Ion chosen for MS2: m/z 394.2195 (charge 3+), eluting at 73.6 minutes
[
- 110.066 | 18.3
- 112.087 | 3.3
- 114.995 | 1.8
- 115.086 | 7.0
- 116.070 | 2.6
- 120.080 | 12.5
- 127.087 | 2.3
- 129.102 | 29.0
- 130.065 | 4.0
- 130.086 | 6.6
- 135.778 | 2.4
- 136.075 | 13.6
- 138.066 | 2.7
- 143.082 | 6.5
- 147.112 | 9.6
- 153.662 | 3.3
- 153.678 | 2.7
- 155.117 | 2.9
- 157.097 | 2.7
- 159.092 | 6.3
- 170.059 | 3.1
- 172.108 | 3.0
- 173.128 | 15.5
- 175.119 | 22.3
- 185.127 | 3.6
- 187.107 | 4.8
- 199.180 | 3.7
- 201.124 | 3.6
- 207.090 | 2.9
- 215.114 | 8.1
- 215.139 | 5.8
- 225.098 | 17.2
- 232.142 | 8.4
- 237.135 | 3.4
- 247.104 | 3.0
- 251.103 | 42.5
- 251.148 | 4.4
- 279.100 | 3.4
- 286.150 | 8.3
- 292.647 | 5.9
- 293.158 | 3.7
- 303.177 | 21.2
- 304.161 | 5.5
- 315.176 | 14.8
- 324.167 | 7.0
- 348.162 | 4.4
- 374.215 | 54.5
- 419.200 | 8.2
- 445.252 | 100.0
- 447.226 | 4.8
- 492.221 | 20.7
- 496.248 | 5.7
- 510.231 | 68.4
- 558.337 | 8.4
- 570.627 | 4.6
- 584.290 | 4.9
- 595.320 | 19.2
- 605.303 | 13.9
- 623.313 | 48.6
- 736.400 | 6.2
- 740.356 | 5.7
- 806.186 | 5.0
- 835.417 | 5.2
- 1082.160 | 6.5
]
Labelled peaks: 175.119 is y1 | 232.142 is y2 | 303.177 is y3 | 374.215 is y4 | 445.252 is y5 | 558.337 is y6 | 225.098 is b2 | 324.167 is b3 | 510.231 is b5 | 623.313 is b6 | 736.400 is b7 | 215.114 is y2-NH3 | 286.150 is y3-NH3 | 207.090 is b2-H2O | 492.221 is b5-H2O | 605.303 is b6-H2O | 595.320 is a6 | 115.086 is internal-AA-CO | 143.082 is internal-AA | 185.127 is internal-LA | 187.107 is internal-SV | 112.087 is immonium R-NH3
Best hit: HSVADLLAAAGR [0.99]
Formula: C50H85N17O16; Calculated mass: 1179.6360 Da; Error: +0.6 ppm; Intensity explained: 61%; Cleavages seen: 9 of 11; From protein: Carboxylic ester hydrolase (g.39966, A0A1B6F8S3); Position in protein: 278-289; Order taken from the database: H1-S2, A4-D5

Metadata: The sample: organism: Cuerna striata; material: spermatostyles (pooled from several males); extract: SDS-PAGE gel slice, in-gel tryptic digest; fraction: gel slice 2. Digestion: trypsin. Data acquired on Orbitrap Fusion Lumos.